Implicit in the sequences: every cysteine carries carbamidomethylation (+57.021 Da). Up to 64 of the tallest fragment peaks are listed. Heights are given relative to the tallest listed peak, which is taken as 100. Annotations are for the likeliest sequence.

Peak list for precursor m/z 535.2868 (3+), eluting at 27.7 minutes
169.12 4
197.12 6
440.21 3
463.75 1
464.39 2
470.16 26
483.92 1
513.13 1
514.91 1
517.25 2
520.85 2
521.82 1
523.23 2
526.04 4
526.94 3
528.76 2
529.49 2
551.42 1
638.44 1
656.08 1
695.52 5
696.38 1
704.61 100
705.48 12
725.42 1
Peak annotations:
440.21  y9++
704.61  y15++
470.16  y15+++
197.12  b2 +PV
464.39  b5 +PGL
725.42  b8 +SSS
169.12  a2
529.49  p-H2O+++
Ranked matches:
- PVPGLSSSPSGSPLHGK 90%
Modifications: none; Formula: C70H114N20O23; Theoretical neutral mass: 1602.8366 Da; Intensity explained: 77%; Termini: one end was not made by the enzyme; Stretches of unproven order: P1-V2, P3-L5, P9-K17

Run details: Recorded for this sample: run type: standard; material: synthetic tryptic peptide pool. MS/MS on Orbitrap Fusion ETD, fragmentation by CID. Fragment masses are of low resolution, good to about 0.5 m/z. No biological sample was used; the peptides were synthesised.